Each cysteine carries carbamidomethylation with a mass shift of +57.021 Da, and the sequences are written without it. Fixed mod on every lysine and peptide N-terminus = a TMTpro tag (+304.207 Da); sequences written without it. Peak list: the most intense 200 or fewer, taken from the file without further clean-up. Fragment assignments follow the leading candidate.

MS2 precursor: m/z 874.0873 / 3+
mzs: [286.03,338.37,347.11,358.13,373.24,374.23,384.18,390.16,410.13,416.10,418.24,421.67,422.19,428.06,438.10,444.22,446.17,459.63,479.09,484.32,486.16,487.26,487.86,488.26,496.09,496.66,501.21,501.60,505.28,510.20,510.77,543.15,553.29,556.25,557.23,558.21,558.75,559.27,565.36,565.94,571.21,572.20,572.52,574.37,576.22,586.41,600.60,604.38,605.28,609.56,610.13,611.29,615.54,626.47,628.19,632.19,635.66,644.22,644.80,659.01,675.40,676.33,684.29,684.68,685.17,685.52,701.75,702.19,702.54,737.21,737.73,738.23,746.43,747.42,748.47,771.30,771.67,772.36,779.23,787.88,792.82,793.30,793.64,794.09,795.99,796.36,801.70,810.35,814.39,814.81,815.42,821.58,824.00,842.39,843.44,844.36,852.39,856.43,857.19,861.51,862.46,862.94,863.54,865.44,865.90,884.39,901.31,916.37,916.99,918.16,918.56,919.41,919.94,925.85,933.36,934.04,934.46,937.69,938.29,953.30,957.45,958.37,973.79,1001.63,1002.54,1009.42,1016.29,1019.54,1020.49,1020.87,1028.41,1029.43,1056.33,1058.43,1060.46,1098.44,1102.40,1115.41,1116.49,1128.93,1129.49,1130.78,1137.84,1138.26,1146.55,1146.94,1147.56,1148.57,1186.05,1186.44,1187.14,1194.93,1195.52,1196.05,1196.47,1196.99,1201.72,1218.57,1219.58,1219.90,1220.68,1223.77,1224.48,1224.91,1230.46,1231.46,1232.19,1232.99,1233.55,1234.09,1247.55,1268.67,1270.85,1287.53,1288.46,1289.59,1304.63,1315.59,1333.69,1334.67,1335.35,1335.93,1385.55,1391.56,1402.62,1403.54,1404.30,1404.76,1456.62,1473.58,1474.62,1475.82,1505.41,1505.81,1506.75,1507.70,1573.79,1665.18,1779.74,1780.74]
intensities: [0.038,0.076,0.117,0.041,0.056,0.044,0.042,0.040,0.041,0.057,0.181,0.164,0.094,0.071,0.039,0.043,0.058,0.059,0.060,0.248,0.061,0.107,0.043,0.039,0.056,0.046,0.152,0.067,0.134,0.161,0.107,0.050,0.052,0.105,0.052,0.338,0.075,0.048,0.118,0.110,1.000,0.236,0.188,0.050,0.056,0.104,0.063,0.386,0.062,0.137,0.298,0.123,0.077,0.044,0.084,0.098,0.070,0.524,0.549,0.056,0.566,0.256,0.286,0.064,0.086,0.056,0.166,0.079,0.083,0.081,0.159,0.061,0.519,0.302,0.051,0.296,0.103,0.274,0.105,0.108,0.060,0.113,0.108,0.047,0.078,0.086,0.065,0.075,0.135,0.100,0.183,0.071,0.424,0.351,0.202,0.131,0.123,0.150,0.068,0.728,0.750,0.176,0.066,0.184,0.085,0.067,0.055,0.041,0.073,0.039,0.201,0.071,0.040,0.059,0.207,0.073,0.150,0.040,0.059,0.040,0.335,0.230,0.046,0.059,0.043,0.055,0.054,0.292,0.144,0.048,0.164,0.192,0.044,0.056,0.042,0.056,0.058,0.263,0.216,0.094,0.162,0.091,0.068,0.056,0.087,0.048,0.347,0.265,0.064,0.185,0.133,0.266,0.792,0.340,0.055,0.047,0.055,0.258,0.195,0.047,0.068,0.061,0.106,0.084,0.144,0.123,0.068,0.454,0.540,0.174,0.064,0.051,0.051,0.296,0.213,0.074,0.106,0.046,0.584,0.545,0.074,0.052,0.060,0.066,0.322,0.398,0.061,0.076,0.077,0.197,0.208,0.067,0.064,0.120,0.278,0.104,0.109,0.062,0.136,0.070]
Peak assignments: 347.11 = y3 +DGR, 484.32 = y4 +H, 571.21 = y5 +S, 684.29 = y6 +I, 771.30 = y7 +S, 842.39 = y8 +A, 421.67 = y8²⁺, 957.45 = y9 +D, 1028.41 = y10 +A, 1115.41 = y11 +S, 558.21 = y11²⁺, 1230.46 = y12 +D, 1287.53 = y13 +G, 644.22 = y13²⁺, 1402.62 = y14 +D, 701.75 = y14²⁺, 1473.58 = y15 +A, 737.21 = y15²⁺, 1058.43 = y22²⁺, 418.24 = b1 +I, 505.28 = b2 +S, 604.38 = b3 +V, 675.40 = b4 +A, 746.43 = b5 +A, 861.51 = b6 +D, 918.56 = b7 +G, 1019.54 = b8 +T, 1147.56 = b9 +Q, 1218.57 = b10 +A, 1333.69 = b11 +D, 1505.81 = b13 +GD, 1195.52 = b22²⁺, 1098.44 = y11-NH3, 487.26 = b2-H2O, 586.41 = b3-H2O, 787.88 = b14-H2O²⁺, 572.20 = y5+i, 605.28 = b3+i, 676.33 = b4+i, 747.42 = b5+i, 919.41 = b7+i, 958.37 = y9+i, 1020.49 = b8+i, 1116.49 = y11+i, 1148.57 = b9+i, 1219.58 = b10+i, 1231.46 = y12+i, 1288.46 = y13+i, 1334.67 = b11+i, 1474.62 = y15+i
ID: ISVAADGTQADGDSADASISHDGR, 0.99
Calculated mass: 2619.2333 Da; Matched intensity: 47%; Backbone bonds with an ion: 22 of 23; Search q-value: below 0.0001; Source protein: Uncharacterized protein (KY5_6637c, A0A291QJN8); Measured neutral mass: 2619.240 Da; Residues whose order the peaks leave open: G23-R24

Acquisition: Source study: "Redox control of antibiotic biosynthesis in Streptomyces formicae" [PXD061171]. The material is from Streptomyces formicae. The sample: material: whole-cell biomass; medium: SFM agar; time: 5 days growth. Enzymatic digestion was performed using trypsin. Run on Orbitrap Eclipse, fragmented with CID. Fragment m/z values are accurate only to about 0.5.